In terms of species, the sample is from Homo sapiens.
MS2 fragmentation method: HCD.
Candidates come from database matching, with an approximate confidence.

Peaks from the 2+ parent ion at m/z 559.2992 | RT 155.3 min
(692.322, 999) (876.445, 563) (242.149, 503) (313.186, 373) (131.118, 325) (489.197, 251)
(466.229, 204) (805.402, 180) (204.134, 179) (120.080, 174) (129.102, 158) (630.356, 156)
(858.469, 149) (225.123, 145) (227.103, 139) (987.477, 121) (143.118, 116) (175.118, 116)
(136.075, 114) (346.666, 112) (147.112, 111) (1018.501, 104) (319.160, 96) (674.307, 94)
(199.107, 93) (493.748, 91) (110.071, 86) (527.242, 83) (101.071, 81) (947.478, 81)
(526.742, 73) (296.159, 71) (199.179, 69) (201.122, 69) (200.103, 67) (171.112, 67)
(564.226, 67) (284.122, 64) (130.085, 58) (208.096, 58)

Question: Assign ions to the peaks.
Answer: y1 (147.112), y2 (204.134), y3 (319.160), y4 (466.229), y6 (692.322), y6 2+ (346.666), y7 (805.402), y8 (876.445), b2 (242.149), b3 (313.186), y1-H2O (129.102), y1-NH3 (130.085), y6-H2O (674.307), y9-NH3 (987.477), y9-H2O 2+ (493.748), b2-NH3 (225.123), b3-NH3 (296.159), internal PE-CO (199.107), internal QA (200.103), internal PE (227.103), internal PEFD (489.197), imm. Q (101.071), imm. F (120.080)

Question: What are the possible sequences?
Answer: IQALPEFDGK
Assignment confidence: 99%